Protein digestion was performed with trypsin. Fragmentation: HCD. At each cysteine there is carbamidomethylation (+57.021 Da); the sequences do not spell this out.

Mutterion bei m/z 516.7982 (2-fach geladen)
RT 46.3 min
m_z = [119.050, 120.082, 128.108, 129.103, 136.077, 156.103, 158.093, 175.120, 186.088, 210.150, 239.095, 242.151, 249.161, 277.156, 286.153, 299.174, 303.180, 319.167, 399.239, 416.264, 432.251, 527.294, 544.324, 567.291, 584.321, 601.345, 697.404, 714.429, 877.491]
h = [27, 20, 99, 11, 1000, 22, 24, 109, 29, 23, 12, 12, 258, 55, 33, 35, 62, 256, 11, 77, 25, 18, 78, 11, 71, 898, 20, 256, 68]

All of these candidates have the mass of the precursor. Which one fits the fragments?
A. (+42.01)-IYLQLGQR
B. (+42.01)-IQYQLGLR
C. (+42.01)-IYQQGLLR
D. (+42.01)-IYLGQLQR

Answer: D
Matches (b and y ions) = 8 for A, 3 for B, 5 for C and 10 for D.

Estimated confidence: 0.99
Assigned peaks: {"y(1)": 175.12, "y(2)": 303.18, "y(3)": 416.26, "y(4)": 544.32, "y(5)": 601.35, "y(6)": 714.43, "y(7)": 877.49, "b(1)": 156.10, "b(2)": 319.17, "b(3)": 432.25, "y(1)-NH3": 158.09, "y(2)-NH3": 286.15, "y(3)-NH3": 399.24, "y(4)-NH3": 527.29, "y(5)-NH3": 584.32, "y(6)-NH3": 697.40, "a(1)": 128.11, "int. GQ": 186.09, "int. QL": 242.15, "int. YL-CO": 249.16, "int. YL": 277.16, "int. LGQ": 299.17, "imm. Y": 136.08}